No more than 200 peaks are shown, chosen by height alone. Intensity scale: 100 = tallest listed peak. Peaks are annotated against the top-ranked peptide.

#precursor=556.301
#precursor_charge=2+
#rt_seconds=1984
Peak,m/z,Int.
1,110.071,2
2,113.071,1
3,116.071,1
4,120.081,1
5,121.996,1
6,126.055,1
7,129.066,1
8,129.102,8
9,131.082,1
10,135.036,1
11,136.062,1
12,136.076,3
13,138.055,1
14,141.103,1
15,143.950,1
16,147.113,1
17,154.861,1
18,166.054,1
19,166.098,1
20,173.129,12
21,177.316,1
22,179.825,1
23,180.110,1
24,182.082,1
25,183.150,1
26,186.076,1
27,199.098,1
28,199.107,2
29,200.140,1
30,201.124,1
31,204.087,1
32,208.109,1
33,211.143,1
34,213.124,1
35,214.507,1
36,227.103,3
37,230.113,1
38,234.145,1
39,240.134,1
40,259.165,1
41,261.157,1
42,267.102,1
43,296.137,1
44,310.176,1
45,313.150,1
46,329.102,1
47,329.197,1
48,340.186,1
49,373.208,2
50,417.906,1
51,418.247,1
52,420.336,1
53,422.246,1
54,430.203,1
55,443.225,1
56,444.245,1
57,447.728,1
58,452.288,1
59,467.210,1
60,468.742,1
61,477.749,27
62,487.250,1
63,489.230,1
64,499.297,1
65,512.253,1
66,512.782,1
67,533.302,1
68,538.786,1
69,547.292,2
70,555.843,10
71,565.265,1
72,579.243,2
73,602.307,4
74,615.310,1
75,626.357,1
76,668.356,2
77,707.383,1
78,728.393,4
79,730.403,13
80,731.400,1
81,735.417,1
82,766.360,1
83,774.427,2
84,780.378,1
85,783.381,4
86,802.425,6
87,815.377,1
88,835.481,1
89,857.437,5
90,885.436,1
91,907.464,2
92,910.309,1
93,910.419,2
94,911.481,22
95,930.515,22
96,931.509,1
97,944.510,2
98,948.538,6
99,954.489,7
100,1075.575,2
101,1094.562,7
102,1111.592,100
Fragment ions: 182.082 = y1 +Y, 310.176 = y2 +K, 512.253 = y4 +MA, 668.356 = y5 +R, 783.381 = y6 +D, 911.481 = y7 +K, 512.782 = y8++ +I, 201.124 = b2 +SI, 444.245 = b4 +KD, 802.425 = b7 +RMA, 930.515 = b8 +K, 766.360 = y6-NH3, 447.728 = y7-NH3++, 173.129 = a2, 774.427 = a7, 547.292 = precursor-H2O++, 1111.592 = precursor, 136.076 = Y immonium
Sequences that fit:
1. SIKDRMAKY: 99%
Theoretical neutral mass: 1110.5856 Da
Intensity explained: 55%
Bond coverage: 7 of 8
Protein match: LIM domain and actin-binding protein 1 (LIMA1, Q9UHB6)
Residues: 266-274
Order taken from the database: M6-A7
Probably co-isolated: GTPELQNPEK, 2+, precursor 556.78. Ions: 147.113 = y1, 373.208 = y3, 487.250 = y4, 615.310 = y5, 728.393 = y6, 857.437 = y7, 954.489 = y8

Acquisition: The material is from Homo sapiens. Sample details: material: primary tumor tissue (colon); clinical group: colorectal adenocarcinoma; extract: HLA class I peptides (W6/32 immunoprecipitation). Enzyme: none (no digestion step). Acquisition instrument: Orbitrap Ascend.